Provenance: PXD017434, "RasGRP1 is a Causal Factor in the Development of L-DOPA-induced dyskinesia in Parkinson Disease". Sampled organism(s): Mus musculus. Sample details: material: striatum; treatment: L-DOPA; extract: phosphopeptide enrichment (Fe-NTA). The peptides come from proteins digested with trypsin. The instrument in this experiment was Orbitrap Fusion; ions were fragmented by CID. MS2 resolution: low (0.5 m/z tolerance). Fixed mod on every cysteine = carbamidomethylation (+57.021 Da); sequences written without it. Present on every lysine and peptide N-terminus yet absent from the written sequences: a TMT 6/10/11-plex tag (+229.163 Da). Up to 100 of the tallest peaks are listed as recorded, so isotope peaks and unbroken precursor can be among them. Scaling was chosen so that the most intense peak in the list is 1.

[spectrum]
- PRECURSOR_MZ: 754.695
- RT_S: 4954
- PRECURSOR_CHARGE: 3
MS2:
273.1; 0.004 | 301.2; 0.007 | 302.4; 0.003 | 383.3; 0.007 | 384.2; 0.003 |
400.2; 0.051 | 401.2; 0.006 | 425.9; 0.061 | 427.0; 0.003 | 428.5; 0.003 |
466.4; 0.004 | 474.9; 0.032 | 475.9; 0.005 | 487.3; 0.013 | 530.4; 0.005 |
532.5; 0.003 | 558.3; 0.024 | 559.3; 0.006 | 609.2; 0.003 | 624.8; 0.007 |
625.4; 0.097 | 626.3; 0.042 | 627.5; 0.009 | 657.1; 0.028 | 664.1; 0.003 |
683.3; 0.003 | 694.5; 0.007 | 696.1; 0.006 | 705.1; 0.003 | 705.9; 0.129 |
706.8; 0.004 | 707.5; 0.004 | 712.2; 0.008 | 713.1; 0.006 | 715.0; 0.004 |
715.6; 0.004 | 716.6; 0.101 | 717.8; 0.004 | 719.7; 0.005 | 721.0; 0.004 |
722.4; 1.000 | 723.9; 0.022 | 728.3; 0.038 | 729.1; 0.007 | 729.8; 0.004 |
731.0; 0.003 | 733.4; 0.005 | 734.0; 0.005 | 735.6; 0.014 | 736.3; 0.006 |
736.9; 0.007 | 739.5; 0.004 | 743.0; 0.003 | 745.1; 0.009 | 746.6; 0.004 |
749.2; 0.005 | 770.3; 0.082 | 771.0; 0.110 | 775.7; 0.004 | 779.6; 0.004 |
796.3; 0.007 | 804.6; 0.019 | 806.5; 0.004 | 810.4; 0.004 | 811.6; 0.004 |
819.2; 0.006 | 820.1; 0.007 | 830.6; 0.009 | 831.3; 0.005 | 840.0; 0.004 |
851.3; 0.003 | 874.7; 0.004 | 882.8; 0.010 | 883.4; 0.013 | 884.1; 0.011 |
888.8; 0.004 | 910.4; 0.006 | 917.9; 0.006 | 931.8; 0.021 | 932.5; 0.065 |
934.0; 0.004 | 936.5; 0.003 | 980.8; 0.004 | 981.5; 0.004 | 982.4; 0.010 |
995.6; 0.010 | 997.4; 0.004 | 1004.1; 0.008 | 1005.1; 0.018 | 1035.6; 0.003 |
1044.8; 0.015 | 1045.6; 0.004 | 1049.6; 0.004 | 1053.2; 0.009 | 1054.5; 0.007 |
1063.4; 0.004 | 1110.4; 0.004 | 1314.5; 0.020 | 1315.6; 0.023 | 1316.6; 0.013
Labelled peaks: 400.2 (y3 +PQR), 625.4 (y5 +PQ), 558.3 (b3 +AWA), 1314.5 (b11), 425.9 (y7-H3PO4++), 770.3 (b13-H3PO4++), 722.4 (precursor-H3PO4+++), 401.2 (y3 iso1), 559.3 (b3 iso1), 626.3 (y5 iso1)
Peptide: AWAPPASSMADRS[+79.9663]PQPQR [near certain, 98%]
Modified residues: phosphorylation on S13; Bond coverage: 4 of 17; Residues whose order the peaks leave open: A1-A3, P4-D11, R12-S13, P14-Q15, P16-R18